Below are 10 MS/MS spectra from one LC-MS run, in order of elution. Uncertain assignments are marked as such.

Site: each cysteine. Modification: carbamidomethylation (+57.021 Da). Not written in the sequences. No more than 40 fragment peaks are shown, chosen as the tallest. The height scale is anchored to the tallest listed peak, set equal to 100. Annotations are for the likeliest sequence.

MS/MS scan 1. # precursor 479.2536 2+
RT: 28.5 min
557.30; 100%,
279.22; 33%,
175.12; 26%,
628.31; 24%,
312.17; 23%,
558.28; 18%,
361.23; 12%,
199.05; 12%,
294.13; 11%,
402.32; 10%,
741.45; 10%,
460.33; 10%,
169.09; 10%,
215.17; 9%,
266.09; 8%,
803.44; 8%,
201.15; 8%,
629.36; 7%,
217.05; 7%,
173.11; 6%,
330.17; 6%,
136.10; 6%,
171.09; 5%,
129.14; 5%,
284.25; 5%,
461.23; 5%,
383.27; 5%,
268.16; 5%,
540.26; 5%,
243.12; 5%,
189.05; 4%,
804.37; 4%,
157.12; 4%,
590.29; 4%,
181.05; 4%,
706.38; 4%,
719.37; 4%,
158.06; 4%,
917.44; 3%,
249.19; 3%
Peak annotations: y1-H2O (157.12); y1 (175.12); a2 (189.05); b2-H2O (199.05); b2 (217.05); y5(2+) (279.22); b3-H2O (312.17); b3 (330.17); y3 (361.23); b4-H2O (383.27); y4 (460.33); y5-NH3 (540.26); y5 (557.30); y5 isotope (558.28); y6 (628.31); y6 isotope (629.36); y7 (741.45)
Candidate sequences:
1) ESLAPVADR (prob. 99%)

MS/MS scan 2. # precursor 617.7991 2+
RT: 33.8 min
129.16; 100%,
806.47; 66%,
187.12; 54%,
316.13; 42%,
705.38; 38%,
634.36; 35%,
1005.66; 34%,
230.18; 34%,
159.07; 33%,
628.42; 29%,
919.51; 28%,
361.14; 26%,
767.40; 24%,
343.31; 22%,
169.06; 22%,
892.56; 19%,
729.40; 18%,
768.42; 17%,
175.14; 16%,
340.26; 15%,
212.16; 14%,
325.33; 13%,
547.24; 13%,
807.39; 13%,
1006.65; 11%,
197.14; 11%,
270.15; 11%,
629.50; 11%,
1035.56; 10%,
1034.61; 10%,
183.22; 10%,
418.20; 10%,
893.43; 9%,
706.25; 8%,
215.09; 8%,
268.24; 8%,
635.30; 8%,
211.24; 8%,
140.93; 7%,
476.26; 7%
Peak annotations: y1 (175.14); b2-H2O (211.24); b2-NH3 (212.16); y5 (547.24); y7 (705.38); y7 isotope (706.25); y8 (806.47); y8 isotope (807.39)
Candidate sequences:
1) [Acetyl]-SVAETGTSDAVR (prob. 90%)

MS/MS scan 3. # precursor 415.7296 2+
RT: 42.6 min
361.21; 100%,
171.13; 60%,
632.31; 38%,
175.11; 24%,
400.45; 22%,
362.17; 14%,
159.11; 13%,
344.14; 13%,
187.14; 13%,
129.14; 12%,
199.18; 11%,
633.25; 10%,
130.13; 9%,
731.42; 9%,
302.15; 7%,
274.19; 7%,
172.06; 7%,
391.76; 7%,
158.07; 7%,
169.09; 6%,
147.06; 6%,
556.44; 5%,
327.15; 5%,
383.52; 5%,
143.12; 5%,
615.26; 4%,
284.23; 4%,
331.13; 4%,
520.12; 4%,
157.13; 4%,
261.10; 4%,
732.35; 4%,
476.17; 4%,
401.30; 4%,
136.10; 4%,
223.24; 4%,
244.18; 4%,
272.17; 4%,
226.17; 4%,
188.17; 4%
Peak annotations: y1-H2O (157.13); y1-NH3 (158.07); W immonium (159.11); a2 (171.13); y1 (175.11); b2 (199.18); y2-NH3 (344.14); y2 (361.21); y2 isotope (362.17); y3 (476.17); y5-NH3 (615.26); y5 (632.31); y5 isotope (633.25); y6 (731.42); y6 isotope (732.35)
Candidate sequences:
1) VVGVDWR (prob. 99%)

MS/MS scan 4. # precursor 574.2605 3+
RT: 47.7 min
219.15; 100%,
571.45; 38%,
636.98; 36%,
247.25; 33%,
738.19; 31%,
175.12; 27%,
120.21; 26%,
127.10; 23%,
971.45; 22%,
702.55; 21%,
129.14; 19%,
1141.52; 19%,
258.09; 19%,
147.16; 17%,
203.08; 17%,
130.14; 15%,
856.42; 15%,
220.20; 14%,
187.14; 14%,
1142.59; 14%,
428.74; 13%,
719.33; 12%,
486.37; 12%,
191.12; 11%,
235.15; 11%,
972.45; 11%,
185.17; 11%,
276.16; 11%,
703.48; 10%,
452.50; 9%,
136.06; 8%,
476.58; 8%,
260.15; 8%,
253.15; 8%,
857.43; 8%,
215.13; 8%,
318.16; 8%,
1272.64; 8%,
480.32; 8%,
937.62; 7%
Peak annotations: F immonium (120.21); y1-H2O (129.14); y1 (147.16); a2 (219.15); b2 (247.25); y2-H2O (258.09); y2 (276.16); b3 (318.16); y7(2+) (428.74); y8(2+) (486.37); y10(2+) (571.45); y11(2+) (636.98); y12(2+) (702.55); y6 (719.33); y13(2+) (738.19); y7 (856.42); y7 isotope (857.43); y8 (971.45); y8 isotope (972.45); y10 (1141.52); y10 isotope (1142.59); y11 (1272.64)
Candidate sequences:
1) VFAMMGIDHDEAQEK (prob. 99%)

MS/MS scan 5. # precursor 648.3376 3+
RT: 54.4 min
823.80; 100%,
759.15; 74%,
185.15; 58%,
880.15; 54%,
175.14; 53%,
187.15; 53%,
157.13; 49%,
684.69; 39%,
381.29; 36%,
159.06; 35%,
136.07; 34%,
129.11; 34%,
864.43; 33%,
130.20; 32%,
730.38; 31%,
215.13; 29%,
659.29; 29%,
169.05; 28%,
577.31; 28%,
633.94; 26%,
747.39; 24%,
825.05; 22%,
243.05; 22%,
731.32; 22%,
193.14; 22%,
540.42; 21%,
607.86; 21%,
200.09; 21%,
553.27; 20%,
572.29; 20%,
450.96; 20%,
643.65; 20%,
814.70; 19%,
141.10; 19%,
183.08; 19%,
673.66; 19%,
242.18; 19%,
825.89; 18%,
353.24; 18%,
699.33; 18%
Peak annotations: Y immonium (136.07); a2 or y1-H2O (157.13); y1 (175.14); b2 (185.15); b13(2+) (673.66); y12(2+) (730.38); y13(2+) (759.15); y14(2+) (823.80); y15(2+) (880.15)
Candidate sequences:
1) ALLEGADVVISDYHERR (prob. 90%)

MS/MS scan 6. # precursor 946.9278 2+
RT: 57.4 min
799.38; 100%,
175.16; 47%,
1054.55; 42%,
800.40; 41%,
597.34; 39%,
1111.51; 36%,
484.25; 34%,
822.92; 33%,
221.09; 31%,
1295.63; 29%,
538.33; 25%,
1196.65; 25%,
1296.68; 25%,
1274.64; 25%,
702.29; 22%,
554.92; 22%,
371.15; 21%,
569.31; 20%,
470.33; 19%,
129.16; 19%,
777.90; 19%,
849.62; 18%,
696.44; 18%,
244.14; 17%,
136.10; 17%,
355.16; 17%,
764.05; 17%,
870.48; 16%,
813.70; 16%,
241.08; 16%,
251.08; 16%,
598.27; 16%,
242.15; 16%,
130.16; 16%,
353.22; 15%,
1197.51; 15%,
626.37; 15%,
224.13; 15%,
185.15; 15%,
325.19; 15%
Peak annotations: Y immonium (136.10); y1 (175.16); a2 (221.09); y9-H2O(2+) (470.33); y6 or y13(2+) (702.29); y7 (799.38); y7 isotope (800.40); y16(2+) (822.92); y8 (870.48); y10 (1054.55); y11 (1111.51); y12 (1274.64)
Candidate sequences:
1) TFPGSEYGPSAPPPSMDR (prob. 90%)

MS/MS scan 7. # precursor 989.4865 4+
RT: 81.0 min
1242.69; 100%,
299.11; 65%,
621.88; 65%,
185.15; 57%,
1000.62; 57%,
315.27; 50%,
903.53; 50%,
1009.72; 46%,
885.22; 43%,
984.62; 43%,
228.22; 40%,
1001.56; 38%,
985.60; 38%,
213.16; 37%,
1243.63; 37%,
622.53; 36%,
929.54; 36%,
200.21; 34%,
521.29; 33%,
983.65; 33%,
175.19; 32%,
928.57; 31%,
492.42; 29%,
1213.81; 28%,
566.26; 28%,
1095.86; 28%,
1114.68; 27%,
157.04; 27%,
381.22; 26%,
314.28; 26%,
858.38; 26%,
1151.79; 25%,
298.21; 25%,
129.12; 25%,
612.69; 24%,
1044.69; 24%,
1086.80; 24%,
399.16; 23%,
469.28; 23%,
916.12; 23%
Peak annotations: y1-H2O (129.12); b2 (185.15); y2-H2O (200.21); y3-NH3 (298.21); b3 (299.11); y3 (315.27); b5 (469.28); b6-NH3 (566.26); y13(2+) (621.88); y9 (858.38); y10 (929.54); y11 (1044.69); y13 (1242.69); y13 isotope (1243.63)
Candidate sequences:
1) ALNLGNPDPAETYSSSPHLYEDLDIPTDATGTVGKPAK (prob. 60%)

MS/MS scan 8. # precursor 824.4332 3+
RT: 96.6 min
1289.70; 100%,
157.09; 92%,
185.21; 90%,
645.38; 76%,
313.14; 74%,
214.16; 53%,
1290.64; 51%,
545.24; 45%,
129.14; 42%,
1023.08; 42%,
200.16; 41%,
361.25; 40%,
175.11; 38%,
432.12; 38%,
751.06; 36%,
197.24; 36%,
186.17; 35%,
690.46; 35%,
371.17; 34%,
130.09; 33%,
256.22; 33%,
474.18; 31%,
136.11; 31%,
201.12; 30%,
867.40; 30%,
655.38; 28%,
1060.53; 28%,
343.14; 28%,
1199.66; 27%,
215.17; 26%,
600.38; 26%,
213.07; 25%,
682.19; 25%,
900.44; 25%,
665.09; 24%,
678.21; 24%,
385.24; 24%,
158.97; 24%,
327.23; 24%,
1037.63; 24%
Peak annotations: y1-H2O (129.14); Y immonium (136.11); a2 (157.09); b2 (185.21); b3 (313.14); y11(2+) (645.38); y6 (690.46); y11 (1289.70); y11 isotope (1290.64)
Candidate sequences:
1) AIQIASDSAIVIPEEMIHYGVSK (prob. 90%)

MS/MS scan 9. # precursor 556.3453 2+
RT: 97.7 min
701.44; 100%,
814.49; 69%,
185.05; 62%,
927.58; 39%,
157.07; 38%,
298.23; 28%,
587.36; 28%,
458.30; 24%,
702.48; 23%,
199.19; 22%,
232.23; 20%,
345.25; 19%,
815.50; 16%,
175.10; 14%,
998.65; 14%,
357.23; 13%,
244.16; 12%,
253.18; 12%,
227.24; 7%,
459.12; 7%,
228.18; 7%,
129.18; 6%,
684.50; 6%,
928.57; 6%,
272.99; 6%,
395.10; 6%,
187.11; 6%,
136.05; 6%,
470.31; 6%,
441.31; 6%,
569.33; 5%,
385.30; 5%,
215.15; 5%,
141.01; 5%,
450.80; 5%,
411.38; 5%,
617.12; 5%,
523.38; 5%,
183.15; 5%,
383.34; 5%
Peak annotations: a2 (157.07); y1 (175.10); b2 (185.05); y2-NH3 (215.15); y2 (232.23); b3 (298.23); y3 (345.25); a4 (383.34); b4 (411.38); y4-NH3 (441.31); y4 (458.30); y4 isotope (459.12); y5-H2O (569.33); y5 (587.36); y6-NH3 (684.50); y6 (701.44); y6 isotope (702.48); y7 (814.49); y7 isotope (815.50); y8 (927.58); y8 isotope (928.57); y9 (998.65)
Candidate sequences:
1) LALLNEILGR (prob. 99%)

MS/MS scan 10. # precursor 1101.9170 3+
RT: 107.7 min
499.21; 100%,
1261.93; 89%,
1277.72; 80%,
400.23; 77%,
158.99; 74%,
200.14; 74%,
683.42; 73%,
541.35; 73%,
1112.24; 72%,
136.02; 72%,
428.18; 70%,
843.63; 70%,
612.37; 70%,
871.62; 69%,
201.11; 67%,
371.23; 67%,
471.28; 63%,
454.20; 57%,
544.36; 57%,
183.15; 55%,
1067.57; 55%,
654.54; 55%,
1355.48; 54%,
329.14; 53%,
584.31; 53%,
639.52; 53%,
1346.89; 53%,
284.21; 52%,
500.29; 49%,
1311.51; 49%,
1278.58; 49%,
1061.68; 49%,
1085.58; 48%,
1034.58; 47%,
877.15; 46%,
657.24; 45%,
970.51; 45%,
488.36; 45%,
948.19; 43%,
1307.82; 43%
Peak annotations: b3 (200.14); b5 (400.23); b6 (499.21); y5 (544.36); b7 (612.37); y12(2+) (639.52); b8 (683.42); y8 (843.63); y17(2+) (877.15); y19(2+) (948.19); y21(2+) (1061.68); y10 (1067.57); y22(2+) (1112.24); y25(2+) (1261.93); y12 (1277.72); y12 isotope (1278.58); y26(2+) (1311.51); y27(2+) (1346.89)
Candidate sequences:
1) AAGAEVLAVSLVTNLAAGMTGEPLSHAEVLQAGR (prob. 90%)

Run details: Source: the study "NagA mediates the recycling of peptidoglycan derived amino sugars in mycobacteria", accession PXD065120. The biological material was derived from Mycolicibacterium smegmatis. The sample: material: whole cells; medium: Middlebrook 7H9; time: mid-exponential phase (OD600 0.8); genotype: wild type. The enzyme used for digestion was trypsin. Spectra were acquired on Orbitrap Fusion. MS2 resolution: low (0.5 m/z tolerance).